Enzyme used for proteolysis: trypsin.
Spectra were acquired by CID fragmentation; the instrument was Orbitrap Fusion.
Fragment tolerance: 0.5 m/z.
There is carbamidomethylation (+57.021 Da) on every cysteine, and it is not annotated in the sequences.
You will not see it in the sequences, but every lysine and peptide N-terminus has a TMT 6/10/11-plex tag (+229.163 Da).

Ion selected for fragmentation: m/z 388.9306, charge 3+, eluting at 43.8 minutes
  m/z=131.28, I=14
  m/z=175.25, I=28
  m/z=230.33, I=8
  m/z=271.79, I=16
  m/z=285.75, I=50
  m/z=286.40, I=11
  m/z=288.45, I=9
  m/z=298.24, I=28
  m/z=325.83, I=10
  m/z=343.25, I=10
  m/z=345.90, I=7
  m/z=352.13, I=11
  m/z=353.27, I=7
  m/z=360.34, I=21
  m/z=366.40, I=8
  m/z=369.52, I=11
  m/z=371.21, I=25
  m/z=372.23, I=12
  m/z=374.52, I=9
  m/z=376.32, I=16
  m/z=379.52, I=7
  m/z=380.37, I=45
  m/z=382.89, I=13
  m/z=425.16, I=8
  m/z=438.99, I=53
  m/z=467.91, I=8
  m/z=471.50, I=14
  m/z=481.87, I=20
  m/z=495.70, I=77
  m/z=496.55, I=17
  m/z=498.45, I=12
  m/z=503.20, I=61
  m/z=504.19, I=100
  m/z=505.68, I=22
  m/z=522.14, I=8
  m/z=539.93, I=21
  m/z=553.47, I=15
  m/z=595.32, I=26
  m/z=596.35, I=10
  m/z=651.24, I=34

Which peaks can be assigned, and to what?
* 175.25 = y1 +R
* 288.45 = y2 +L
* 498.45 = y4 +PL
* 595.32 = y5 +P
* 298.24 = y5^2+
* 376.32 = y6^2+ +R
* 343.25 = b1 +L
* 285.75 = b3^2+ +AR
* 382.89 = b5^2+ +PP
* 495.70 = b7^2+ +LL
* 553.47 = b3-NH3
* 596.35 = y5 13C

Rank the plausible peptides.
- LARPPLLR [0.99]

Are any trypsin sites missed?
Zero.

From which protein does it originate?
Decapping and exoribonuclease protein (DXO, O77932), residues 175 to 182.

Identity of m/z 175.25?
The ion y1 gives the peak at m/z 175.25; it corresponds to the last residue (R), charge 1+.